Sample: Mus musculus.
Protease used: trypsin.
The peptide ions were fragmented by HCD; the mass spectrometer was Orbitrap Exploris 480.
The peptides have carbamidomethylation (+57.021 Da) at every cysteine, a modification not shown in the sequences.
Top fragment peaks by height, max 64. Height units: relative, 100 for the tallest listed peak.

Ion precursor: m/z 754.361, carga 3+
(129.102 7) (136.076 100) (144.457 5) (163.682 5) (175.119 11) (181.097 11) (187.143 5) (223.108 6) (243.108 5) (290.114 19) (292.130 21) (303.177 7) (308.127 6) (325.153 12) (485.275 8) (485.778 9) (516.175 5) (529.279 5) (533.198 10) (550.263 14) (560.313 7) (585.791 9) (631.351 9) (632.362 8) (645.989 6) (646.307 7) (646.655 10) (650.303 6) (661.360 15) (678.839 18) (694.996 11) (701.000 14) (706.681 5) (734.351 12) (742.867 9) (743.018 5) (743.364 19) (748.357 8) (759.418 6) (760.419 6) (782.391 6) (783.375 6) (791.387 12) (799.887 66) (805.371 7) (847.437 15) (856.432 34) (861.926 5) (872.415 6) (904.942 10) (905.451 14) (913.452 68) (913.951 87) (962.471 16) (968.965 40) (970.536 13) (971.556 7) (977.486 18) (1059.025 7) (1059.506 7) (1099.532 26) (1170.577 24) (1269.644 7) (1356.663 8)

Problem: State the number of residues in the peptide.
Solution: Residues: 20.

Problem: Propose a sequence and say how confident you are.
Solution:
#1 GSYQNLNQSVAHDWTSGLQR (99%)

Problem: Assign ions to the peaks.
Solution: imm(Y) at 136.076 | y1 at 175.119 | int(QN) at 243.108 | b3-H2O at 290.114 | int(YQ) at 292.130 | y2 at 303.177 | b3 at 308.127 | b5-NH3 at 533.198 | y9++ at 550.263 | y5 at 560.313 | y10++ at 585.791 | b12++ at 650.303 | y6 at 661.360 | y12++ at 678.839 | y13-NH3++ at 734.351 | y13++ at 742.867 | prec-H2O+++ at 748.357 | y14-NH3++ at 791.387 | y14++ at 799.887 | y7 at 847.437 | y15++ at 856.432 | y16-NH3++ at 904.942 | y16-NH3++ iso1 at 905.451 | y16++ at 913.452 | y16++ iso1 at 913.951 | y8 at 962.471 | y17-NH3++ at 968.965 | y17++ at 977.486 | y18++ at 1059.025 | y9 at 1099.532 | y10 at 1170.577 | y11 at 1269.644 | y12 at 1356.663